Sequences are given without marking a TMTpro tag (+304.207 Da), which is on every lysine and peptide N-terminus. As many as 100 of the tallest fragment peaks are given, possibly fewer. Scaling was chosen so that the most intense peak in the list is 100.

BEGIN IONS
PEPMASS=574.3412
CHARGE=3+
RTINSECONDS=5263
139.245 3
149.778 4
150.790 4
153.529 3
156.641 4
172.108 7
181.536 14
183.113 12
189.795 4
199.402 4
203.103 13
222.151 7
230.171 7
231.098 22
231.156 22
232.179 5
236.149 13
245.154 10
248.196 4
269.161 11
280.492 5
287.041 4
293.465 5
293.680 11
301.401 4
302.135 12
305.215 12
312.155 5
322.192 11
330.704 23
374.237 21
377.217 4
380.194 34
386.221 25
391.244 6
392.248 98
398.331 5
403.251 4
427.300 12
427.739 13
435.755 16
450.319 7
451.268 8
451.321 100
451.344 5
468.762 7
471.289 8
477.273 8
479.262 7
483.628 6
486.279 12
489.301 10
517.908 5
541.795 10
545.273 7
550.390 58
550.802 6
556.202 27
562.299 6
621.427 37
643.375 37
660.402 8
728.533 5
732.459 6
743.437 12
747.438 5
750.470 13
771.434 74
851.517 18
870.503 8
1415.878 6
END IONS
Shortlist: {"SPPGQVTEAVK": "99%"}
Formula: C64[13C]14H131N15[15N]4O23
Calculated monoisotopic mass: 1720.0016 Da
Intensity explained: 56%
Backbone bonds with an ion: 9 of 10
Species: Mus musculus
Measured neutral mass: 1720.002 Da
Peaks accounted for: int(TE-CO) = 203.10; int(TE) = 231.10; int(TEA) = 302.14; whole tag = 305.22; int(PPGQ) = 380.19; b1 = 392.25; y1 = 451.32; b2-H2O = 471.29; int(PPGQV) = 479.26; b2 = 489.30; y2 = 550.39; y3 = 621.43; b4 = 643.38; y4-H2O = 732.46; a5 = 743.44; y4 = 750.47; b5 = 771.43; y5 = 851.52; b6 = 870.50

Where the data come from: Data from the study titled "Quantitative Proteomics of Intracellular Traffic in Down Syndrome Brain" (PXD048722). Material from Mus musculus was analysed. The sample: strain: Ts65Dn x B6C3F1 offspring; material: cerebral cortex synaptic fraction; extract: Triton-insoluble synaptic fraction. The proteins had been digested by trypsin. Note that the instrument was Orbitrap Fusion.